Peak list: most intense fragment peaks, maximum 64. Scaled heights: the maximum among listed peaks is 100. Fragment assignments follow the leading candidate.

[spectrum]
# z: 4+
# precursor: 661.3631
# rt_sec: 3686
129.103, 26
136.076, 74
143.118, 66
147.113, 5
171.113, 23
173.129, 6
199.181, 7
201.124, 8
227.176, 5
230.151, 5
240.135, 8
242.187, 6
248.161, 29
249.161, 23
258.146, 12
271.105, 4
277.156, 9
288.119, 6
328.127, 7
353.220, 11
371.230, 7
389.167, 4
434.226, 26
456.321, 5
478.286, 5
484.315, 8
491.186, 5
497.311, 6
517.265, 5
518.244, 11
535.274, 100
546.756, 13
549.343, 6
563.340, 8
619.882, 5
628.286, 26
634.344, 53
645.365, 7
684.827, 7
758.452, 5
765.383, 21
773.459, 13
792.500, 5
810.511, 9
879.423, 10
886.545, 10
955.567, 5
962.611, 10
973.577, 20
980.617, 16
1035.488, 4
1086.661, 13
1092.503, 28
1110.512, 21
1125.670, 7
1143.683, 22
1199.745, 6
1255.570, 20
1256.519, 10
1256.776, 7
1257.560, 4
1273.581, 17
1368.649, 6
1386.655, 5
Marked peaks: 129.103 is y1-H2O | 136.076 is imm. Y | 143.118 is a2 | 147.113 is y1 | 171.113 is b2 | 173.129 is int(LS-CO) | 199.181 is int(LL-CO) | 201.124 is int(LS) | 227.176 is int(LL) | 230.151 is a3 | 240.135 is b3-H2O | 242.187 is int(LK) | 248.161 is y2 | 249.161 is int(YI-CO) | 258.146 is b3 | 277.156 is int(YI) | 288.119 is int(TGE) | 353.220 is b4-H2O | 371.230 is b4 | 389.167 is int(TGET) | 434.226 is y4 | 456.321 is a5 | 484.315 is b5 | 517.265 is y5-H2O | 518.244 is y5-NH3 | 535.274 is y5 | 546.756 is y11-H2O 2+ | 563.340 is b11-H2O 2+ | 619.882 is b12-H2O 2+ | 628.286 is y12-H2O 2+ | 634.344 is y6 | 645.365 is int(PLGTYI) | 684.827 is y13-H2O 2+ | 758.452 is b14-NH3 2+ | 765.383 is y7 | 879.423 is y8 | 962.611 is b10-H2O | 980.617 is b10 | 1035.488 is y10-H2O | 1092.503 is y11-H2O | 1110.512 is y11 | 1125.670 is b11-H2O | 1143.683 is b11 | 1255.570 is y12-H2O | 1256.776 is b12 | 1273.581 is y12 | 1368.649 is y13-H2O | 1386.655 is y13
Shortlist:
1) GLSLLKPLGTYILYGSSNMVTGETK (confidence 99%)
Modifications: none
Chemical formula: C119H196N28O37S
Matched intensity: 86%
Backbone bonds with an ion: 16 of 24
Taxon: Homo sapiens
Precursor neutral mass: 2641.423 Da
Order not fixed by the main ion series: G1-L2, K6-T10, G15-S17, G22-E23

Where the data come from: The sample derives from Homo sapiens. The protease used was trypsin. These are HCD spectra.